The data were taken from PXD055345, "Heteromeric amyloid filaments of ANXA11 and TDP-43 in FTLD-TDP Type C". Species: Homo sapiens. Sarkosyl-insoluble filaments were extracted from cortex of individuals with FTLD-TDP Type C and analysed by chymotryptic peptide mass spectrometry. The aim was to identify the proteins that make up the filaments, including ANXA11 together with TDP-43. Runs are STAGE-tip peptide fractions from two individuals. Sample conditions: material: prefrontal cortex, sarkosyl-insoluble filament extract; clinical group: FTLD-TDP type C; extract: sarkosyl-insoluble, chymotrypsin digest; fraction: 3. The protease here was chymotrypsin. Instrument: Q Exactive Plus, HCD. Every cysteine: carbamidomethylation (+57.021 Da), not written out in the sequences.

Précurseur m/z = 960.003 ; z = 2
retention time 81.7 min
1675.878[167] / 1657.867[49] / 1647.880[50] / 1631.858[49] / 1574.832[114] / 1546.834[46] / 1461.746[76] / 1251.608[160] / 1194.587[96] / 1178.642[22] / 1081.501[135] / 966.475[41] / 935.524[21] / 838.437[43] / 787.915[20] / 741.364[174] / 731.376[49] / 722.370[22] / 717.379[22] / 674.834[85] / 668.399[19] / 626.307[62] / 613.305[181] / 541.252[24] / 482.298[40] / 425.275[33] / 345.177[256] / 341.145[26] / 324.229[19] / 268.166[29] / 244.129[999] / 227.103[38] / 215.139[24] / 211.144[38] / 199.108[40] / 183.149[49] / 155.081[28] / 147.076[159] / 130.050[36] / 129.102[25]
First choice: RVNAGDQPGADLGPLITPQ (high, 99%)
Modified residues: none | Theoretical neutral mass: 1917.9908 Da | Cleavages seen: 11 of 18 | Protein match: Methylmalonate-semialdehyde/malonate-semialdehyde dehydrogenase [acylating], mitochondrial (ALDH6A1, Q02252) | Residues: 344-362 | Measured neutral mass: 1917.991 Da | Cleavage: one end was not made by the enzyme | Order not fixed by the main ion series: R1-D6, P8-A10
Peak identities: 147.076 y1 | 244.129 y2 | 345.177 y3 | 668.399 y6 | 1178.642 y12 | 613.305 b6 | 741.364 b7 | 966.475 b10 | 1081.501 b11 | 541.252 b11^2 | 1194.587 b12 | 1251.608 b13 | 626.307 b13^2 | 674.834 b14^2 | 1461.746 b15 | 731.376 b15^2 | 1574.832 b16 | 787.915 b16^2 | 1675.878 b17 | 838.437 b17^2 | 130.050 y1-17 | 227.103 y2-17 | 935.524 y9-18 | 722.370 b15-18^2 | 1657.867 b17-18 | 1546.834 a16 | 1647.880 a17 | 155.081 internal PG | 183.149 internal PL-28 | 199.108 internal TP | 211.144 internal PL | 215.139 internal IT | 268.166 internal LGP | 324.229 internal PLI | 341.145 internal DQP | 425.275 internal PLIT